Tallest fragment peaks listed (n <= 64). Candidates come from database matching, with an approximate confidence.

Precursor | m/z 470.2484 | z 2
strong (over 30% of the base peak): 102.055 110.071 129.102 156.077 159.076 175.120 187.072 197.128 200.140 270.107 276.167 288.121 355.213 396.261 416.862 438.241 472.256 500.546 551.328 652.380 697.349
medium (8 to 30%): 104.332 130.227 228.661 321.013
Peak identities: immonium E 102.055; immonium H 110.071; y1+ 156.077; b2+ 159.076; internal GE 187.072; internal PV 197.128; internal AK 200.140; b3-H2O+ 270.107; y5++ 276.167; b3+ 288.121; y3+ 355.213; internal PVAK 396.261; y5+ 551.328; y6+ 652.380
Peptide call: TGETPVAKH, 0.98
Error: +0.1 ppm; Bond coverage: 5 of 8; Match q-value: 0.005; Protein: Citrate/oxoglutarate carrier protein (YHM2, Q04013); Protein positions: 306-314; Observed mass: 938.482 Da; Cleavage: one end was not made by the enzyme

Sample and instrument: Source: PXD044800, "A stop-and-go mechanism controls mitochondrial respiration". Sample organism: Saccharomyces cerevisiae. Conditions of this sample: material: mitochondria. Protease: trypsin. Analysis was carried out on Orbitrap Exploris 480.